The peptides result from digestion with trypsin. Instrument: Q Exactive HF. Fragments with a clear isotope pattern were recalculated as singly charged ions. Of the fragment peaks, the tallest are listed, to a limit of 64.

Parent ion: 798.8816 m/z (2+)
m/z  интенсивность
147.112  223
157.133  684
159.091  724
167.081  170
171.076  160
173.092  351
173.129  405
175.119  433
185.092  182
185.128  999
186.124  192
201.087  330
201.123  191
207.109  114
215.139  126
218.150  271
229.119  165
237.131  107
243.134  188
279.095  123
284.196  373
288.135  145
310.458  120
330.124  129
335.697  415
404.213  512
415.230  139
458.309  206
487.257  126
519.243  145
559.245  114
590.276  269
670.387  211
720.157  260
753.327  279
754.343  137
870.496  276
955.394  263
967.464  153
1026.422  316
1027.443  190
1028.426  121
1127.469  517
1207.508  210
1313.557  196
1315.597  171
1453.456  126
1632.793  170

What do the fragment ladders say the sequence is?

The precursor appears at m/z 798.8816 with charge 2+; its neutral mass is 1595.749 Da.

With water plus a proton (19.018) as the starting point, the y ladder from the C-terminus reads:
y1 147.112: +128.094 = K
y2 218.150: +71.038 = A
y 404.213: +186.063 = a gap, perhaps W, or A + D, or E + G
y 519.243: +115.030 = D
y 590.276: +71.033 = A
y 753.327: +163.051 = Y
y 955.394: +202.067 = a gap, perhaps A + M, or C + V, or D + S
y 1026.422: +71.028 = A
y 1127.469: +101.047 = T
y 1313.557: +186.088 = W
From the final y ion to the full peptide (MH+): 283.20 = a gap (residues unknown)

b ladder (N-terminus first), start = proton (1.007):
b2 185.128: +184.121 = a gap, perhaps A + L/I
b3 284.196: +99.068 = V

These singly charged ions give only part of the sequence: [gap 184.121]VWTA[gap 202.067]YAD[gap 186.063]AK.

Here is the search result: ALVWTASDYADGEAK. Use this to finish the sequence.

The gap of 184.121 is AL, calculated 184.121.
The gap of 202.067 is SD, calculated 202.059.
The gap of 186.063 is GE, calculated 186.064.
Its calculated mass is 1595.747 Da, and the precursor gives 1595.749.

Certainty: 99%
Fragment ions:
- y1, 147.112
- y2, 218.150
- y4, 404.213
- y5, 519.243
- y6, 590.276
- y7, 753.327
- y9, 955.394
- y10, 1026.422
- y11, 1127.469
- y12, 1313.557
- b2, 185.128
- b3, 284.196
- y2-NH3, 201.123
- y14-H2O^2, 754.343
- a2, 157.133
- int TA, 173.092
- int EA, 201.087
- int DY, 279.095
- int WT, 288.135
- W immonium, 159.091